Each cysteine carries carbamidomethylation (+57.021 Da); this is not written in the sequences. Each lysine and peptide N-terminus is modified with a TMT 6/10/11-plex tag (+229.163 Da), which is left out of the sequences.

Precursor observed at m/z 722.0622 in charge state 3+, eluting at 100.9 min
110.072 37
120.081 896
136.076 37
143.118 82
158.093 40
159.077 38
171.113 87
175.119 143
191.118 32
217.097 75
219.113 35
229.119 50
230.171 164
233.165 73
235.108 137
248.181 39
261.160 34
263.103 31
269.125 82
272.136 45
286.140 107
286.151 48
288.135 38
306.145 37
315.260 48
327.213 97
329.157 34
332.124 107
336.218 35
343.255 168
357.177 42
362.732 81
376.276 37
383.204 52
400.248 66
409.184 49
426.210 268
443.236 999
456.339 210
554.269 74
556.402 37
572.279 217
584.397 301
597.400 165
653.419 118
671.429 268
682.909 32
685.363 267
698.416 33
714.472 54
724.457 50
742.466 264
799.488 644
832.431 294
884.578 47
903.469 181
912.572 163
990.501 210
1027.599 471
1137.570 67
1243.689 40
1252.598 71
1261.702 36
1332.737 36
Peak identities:
175.12 y1
443.24 y4
572.28 y5
685.36 y6
832.43 y7
903.47 y8
990.50 y9
1137.57 y10
1252.60 y11
343.26 b1
456.34 b2
584.40 b3
671.43 b4
742.47 b5
799.49 b6
912.57 b7
1027.60 b8
1261.70 b10
1332.74 b11
158.09 y1-NH3
272.14 y2-NH3
329.16 y3-NH3
426.21 y4-NH3
554.27 y5-H2O
653.42 b4-H2O
724.46 b5-H2O
1243.69 b10-H2O
315.26 a1
556.40 a3
714.47 a5
884.58 a7
143.12 internal-GL-CO
159.08 internal-SA
171.11 internal-GL
191.12 internal-AF-CO
217.10 internal-FS-H2O
219.11 internal-AF
229.12 internal-LD
233.17 internal-FL-CO
235.11 internal-FS
261.16 internal-FL
263.10 internal-DF
269.13 internal-PGN
286.14 internal-GLD
288.14 internal-FSA-H2O
306.15 internal-FSA
357.18 internal-AGLD
120.08 immonium F
230.17 intact tag
Shortlist:
- LLQSAGLDFSAFLEPGNR (very strong)
Mods: only the fixed ones | Monoisotopic mass: 2163.1527 Da | Protein match: ATP phosphoribosyltransferase (hisG, Q31Q54) | Residues: 18-35 | Measured neutral mass: 2163.165 Da | Order not fixed by the main ion series: P15-N17

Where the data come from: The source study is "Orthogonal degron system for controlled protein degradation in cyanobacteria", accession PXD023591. Derived from Synechococcus elongatus PCC 7942 = FACHB-805. Recorded for this sample: strain: PCC 7942; method: TMT labelling, nanoLC-MS/MS Q Exactive HF-X, HCD DDA; mixed conditions: uninduced, 2 h induced, 4 h induced degron system (3 replicates each). Cleaved with trypsin.